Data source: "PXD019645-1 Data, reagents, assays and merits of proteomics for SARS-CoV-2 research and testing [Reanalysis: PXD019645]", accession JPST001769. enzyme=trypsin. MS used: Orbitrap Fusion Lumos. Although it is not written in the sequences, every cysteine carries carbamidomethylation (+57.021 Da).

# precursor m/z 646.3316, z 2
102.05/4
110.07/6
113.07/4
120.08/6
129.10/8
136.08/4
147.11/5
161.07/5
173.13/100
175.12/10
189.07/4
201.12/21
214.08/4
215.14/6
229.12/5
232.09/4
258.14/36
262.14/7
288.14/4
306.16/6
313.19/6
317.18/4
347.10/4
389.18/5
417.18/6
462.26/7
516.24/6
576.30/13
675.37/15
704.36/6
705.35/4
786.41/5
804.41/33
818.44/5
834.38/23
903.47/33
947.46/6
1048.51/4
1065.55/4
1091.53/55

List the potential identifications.
SIGMVEVNTVDK
P(correct): 99%

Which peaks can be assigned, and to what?
147.11 → y1
262.14 → y2
462.26 → y4
576.30 → y5
675.37 → y6
804.41 → y7
903.47 → y8
1091.53 → y10
201.12 → b2
258.14 → b3
389.18 → b4
129.10 → y1-H2O
786.41 → y7-H2O
173.13 → a2
161.07 → int GM-CO
189.07 → int GM
229.12 → int VE
288.14 → int GMV
417.18 → int GMVE
102.05 → imm E

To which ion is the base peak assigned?
m/z 173.13 represents a2, namely the first 2 residues (SI), charge 1+, minus CO.

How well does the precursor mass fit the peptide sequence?
By calculation the m/z is 646.3318, which means an error of -0.2 ppm.

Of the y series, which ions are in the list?
y1, y2, y4, y5, y6, y7, y8 and y10.

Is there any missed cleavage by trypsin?
None present.